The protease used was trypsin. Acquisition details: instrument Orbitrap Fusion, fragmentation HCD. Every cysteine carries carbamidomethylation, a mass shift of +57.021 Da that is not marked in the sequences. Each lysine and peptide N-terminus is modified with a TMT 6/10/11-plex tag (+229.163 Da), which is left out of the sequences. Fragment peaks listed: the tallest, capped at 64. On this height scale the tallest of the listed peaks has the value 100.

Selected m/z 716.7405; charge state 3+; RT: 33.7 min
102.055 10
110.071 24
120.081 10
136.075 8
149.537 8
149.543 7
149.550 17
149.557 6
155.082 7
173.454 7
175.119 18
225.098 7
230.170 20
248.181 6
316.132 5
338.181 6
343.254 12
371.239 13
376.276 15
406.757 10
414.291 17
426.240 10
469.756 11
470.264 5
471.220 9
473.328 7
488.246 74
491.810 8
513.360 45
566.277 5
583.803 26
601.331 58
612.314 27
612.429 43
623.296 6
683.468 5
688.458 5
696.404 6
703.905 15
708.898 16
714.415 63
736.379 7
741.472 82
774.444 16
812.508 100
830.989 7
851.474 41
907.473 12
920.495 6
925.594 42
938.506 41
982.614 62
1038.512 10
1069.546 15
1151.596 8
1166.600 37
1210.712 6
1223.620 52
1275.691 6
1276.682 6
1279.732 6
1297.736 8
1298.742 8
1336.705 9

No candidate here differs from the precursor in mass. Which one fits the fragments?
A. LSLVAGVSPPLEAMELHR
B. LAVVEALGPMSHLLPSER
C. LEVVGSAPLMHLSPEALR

It's B: LAVVEALGPMSHLLPSER. Compare the matched b and y ions: 2 for A, 26 for B and 2 for C.

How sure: 0.99
Fragment ions:
812.508: b6
741.472: b5
488.246: y4
714.415: y6
982.614: b8
601.331: y5
1223.620: y11
513.360: b3
612.429: b4
925.594: b7
938.506: y8
851.474: y7
1166.600: y10
612.314: y11++
583.803: y10++
110.071: Imm-H
230.170: whole tag
175.119: y1
414.291: b2
708.898: b12-H2O++
774.444: b13++
1069.546: y9
343.254: b1
469.756: y8++
426.240: y7++
102.055: Imm-E
471.220: y4-NH3
1336.705: y12
1298.742: b11 M+1
1297.736: b11
155.082: internal GP
225.098: internal SH
830.989: b14++
338.181: internal SHL
1210.712: b10
696.404: y6-H2O
920.495: y8-H2O
1279.732: b11-H2O
316.132: internal PMS
566.277: internal PMSHL